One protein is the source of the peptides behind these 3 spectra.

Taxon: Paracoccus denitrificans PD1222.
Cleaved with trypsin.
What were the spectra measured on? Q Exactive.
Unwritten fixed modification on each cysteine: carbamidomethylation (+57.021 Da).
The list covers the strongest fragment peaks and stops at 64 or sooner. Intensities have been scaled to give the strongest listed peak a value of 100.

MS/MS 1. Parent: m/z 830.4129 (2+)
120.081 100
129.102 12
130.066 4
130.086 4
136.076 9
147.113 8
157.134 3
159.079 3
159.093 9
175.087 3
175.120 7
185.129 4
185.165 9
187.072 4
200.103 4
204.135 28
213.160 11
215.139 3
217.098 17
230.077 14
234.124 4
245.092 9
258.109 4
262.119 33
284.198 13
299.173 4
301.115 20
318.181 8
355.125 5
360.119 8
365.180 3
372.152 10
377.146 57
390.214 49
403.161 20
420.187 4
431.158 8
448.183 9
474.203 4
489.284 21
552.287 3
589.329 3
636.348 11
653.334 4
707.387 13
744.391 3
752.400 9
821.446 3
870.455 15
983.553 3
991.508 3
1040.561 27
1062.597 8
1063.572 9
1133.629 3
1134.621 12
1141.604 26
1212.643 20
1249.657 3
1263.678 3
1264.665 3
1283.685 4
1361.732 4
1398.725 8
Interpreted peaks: 147.11 (y1); 204.14 (y2); 390.21 (y3); 489.28 (y4); 636.35 (y5); 707.39 (y6); 870.46 (y7); 1040.56 (y9); 1141.60 (y10); 1212.64 (y11); 1283.69 (y12); 262.12 (b2); 377.15 (b3); 448.18 (b4); 129.10 (y1-H2O); 130.09 (y1-NH3); 245.09 (b2-NH3); 360.12 (b3-NH3); 431.16 (b4-NH3); 234.12 (a2); 420.19 (a4); 187.07 (int(DA)); 230.08 (int(ND)); 258.11 (int(DAA)); 301.12 (int(NDA)); 318.18 (int(AFV)); 372.15 (int(NDAA)); 120.08 (imm(F)); 136.08 (imm(Y)); 159.09 (imm(W))
Proposed peptide: FNDAATGLYAFVWGK
Estimated confidence: secure

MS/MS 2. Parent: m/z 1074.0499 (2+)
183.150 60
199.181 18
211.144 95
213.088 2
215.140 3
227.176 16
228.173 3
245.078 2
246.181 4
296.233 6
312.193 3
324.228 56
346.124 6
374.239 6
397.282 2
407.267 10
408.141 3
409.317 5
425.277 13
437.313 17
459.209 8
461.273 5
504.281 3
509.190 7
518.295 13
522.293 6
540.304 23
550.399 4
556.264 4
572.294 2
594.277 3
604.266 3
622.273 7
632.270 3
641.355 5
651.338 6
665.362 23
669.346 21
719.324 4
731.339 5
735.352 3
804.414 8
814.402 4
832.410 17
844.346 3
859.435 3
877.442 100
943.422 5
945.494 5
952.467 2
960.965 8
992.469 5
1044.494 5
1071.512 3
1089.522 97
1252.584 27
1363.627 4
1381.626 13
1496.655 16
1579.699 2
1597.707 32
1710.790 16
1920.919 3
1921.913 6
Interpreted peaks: 246.18 (y2); 374.24 (y4); 461.27 (y5); 518.30 (y6); 665.36 (y7); 877.44 (y9); 992.47 (y10); 1089.52 (y11); 1252.58 (y12); 1381.63 (y13); 1496.66 (y14); 1597.71 (y15); 1710.79 (y16); 1920.92 (y18); 960.97 (y18++); 227.18 (b2); 324.23 (b3); 437.31 (b4); 550.40 (b5); 228.17 (y2-H2O); 859.44 (y9-H2O); 1071.51 (y11-H2O); 1363.63 (y13-H2O); 1579.70 (y15-H2O); 199.18 (a2); 296.23 (a3); 409.32 (a4); 183.15 (int(IP-CO)); 211.14 (int(IP)); 213.09 (int(PD)); 215.14 (int(IT)); 245.08 (int(DE)); 346.12 (int(TDE)); 408.14 (int(DEY)); 425.28 (int(PIIT)); 459.21 (int(ITDE)); 509.19 (int(TDEY)); 540.30 (int(PIITD)); 669.35 (int(PIITDE)); 1921.91 (y18 13C)
Proposed peptide: LIPIITDEYPDPDFGSGAVK
Estimated confidence: secure

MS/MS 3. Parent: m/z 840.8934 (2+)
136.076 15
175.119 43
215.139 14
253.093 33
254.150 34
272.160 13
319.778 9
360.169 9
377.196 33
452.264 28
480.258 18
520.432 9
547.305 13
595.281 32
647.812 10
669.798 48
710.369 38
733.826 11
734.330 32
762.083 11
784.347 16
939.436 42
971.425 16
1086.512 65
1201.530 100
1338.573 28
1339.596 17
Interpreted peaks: 175.12 (y1); 377.20 (y3); 547.31 (y5); 710.37 (y6); 939.44 (y8); 1086.51 (y9); 1201.53 (y10); 1338.57 (y11); 669.80 (y11++); 733.83 (y13++); 784.35 (y14++); 215.14 (b2); 272.16 (b3); 480.26 (b5); 595.28 (b6); 971.43 (b9); 360.17 (y3-NH3); 254.15 (b3-H2O); 452.26 (a5); 253.09 (int(HD)); 136.08 (imm(Y))
Proposed peptide: ITGAHDFNDYAVAMR
Estimated confidence: secure

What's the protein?
Valine--tRNA ligase (valS, A1B4H8).

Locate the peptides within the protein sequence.
LIPIITDEYPDPDFGSGAVK (289-308), ITGAHDFNDYAVAMR (309-323), FNDAATGLYAFVWGK (786-800).

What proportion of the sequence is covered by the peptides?
Out of 1030 residues, 50; that is 5%.